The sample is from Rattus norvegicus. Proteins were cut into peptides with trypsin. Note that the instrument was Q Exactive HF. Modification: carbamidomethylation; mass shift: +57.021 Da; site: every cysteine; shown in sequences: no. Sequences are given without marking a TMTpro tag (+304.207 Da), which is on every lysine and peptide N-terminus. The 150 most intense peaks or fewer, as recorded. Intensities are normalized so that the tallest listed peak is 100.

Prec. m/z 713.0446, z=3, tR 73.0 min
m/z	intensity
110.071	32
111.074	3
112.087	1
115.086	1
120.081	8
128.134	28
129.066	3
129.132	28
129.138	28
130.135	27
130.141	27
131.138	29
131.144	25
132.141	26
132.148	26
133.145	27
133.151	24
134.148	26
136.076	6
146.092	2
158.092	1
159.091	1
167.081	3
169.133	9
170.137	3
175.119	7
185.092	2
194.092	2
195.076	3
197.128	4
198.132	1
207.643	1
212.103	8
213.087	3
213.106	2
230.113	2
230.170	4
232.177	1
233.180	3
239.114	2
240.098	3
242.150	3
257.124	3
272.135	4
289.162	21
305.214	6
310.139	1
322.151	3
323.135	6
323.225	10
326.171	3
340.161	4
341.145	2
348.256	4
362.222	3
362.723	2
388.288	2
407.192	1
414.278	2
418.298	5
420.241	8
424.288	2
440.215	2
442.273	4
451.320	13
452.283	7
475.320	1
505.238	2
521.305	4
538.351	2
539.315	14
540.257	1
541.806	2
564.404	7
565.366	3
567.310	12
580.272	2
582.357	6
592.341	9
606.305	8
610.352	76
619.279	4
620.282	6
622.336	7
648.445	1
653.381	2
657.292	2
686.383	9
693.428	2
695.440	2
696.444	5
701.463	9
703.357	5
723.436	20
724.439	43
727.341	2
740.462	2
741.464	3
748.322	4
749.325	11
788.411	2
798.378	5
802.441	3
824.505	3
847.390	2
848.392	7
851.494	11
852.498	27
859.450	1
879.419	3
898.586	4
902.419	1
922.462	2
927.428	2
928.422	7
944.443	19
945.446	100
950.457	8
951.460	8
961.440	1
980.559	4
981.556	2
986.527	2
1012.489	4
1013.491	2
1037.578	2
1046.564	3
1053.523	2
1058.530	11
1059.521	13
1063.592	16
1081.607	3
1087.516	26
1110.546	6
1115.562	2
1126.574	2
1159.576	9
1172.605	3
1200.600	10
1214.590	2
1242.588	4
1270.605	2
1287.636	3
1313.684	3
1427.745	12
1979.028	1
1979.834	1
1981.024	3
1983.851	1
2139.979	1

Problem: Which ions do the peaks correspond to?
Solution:
imm R-NH3: 112.087
imm F: 120.081
reporter: 128.134
reporter: 129.132
reporter: 129.138
reporter: 130.135
reporter: 130.141
reporter: 131.138
reporter: 131.144
reporter: 132.141
reporter: 132.148
reporter: 133.145
reporter: 133.151
reporter: 134.148
y1-NH3: 158.092
y1: 175.119
y2-NH3: 272.135
y2: 289.162
tag ion: 305.214
y5++: 310.139
int PVE: 326.171
a1: 424.288
int PVEN: 440.215
b1: 452.283
y4: 505.238
b2-H2O: 521.305
b2: 539.315
a3: 582.357
b3-H2O: 592.341
b3: 610.352
y5: 619.279
a4: 695.440
b4: 723.436
y6: 748.322
y7: 847.390
b5: 851.494
y8: 944.443

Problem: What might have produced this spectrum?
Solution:
  FSALQQTLPVENTDNR, high

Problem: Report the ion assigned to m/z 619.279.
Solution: Assignment for m/z 619.279: y5, i.e. the last 5 residues (NTDNR), charge 1+.

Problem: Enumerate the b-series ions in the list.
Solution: b1, b2, b3, b4 and b5.

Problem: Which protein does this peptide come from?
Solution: Eukaryotic translation initiation factor 4 gamma 1 (Eif4g1, D3ZU13), residues 1124 to 1139; it is shared, with other genes numbering 2.

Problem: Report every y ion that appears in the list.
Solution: y1, y2, y4, y5, y6, y7 and y8.